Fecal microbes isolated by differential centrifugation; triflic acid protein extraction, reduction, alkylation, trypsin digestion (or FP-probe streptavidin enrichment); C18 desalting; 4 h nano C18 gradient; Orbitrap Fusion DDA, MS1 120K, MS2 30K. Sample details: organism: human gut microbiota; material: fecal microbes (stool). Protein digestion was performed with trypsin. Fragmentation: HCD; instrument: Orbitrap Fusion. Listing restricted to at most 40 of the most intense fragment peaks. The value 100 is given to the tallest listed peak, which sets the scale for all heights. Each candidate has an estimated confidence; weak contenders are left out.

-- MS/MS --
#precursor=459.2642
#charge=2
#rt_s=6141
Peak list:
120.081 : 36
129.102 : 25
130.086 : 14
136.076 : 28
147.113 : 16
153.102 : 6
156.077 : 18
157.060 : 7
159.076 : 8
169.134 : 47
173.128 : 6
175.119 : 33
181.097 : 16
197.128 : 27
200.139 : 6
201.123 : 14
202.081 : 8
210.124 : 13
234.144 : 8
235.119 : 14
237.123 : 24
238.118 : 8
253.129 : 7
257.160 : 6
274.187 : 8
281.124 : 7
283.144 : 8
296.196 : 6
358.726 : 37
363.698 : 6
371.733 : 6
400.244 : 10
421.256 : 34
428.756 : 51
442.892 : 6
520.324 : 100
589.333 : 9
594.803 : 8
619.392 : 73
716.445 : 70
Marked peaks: {"y4": 520.324, "y5": 619.392, "y6": 716.445, "internal-PV-CO": 169.134, "y6++": 358.726, "Imm-F": 120.081, "y3": 421.256, "y1": 175.119, "internal-PV": 197.128, "y7-H2O++": 400.244, "b2": 202.081, "y2": 274.187, "b3-H2O": 281.124, "internal-PVV": 296.196, "y2-NH3": 257.160}
Plausible peptides:
* [Carbamyl]-GTPVVFVR: 85%
Elemental formula: C42H68N12O11
Calculated mass: 916.5131 Da
Precursor error: +0.9 ppm
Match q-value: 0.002
Neutral mass: 916.514 Da
Order not fixed by the main ion series: G1-T2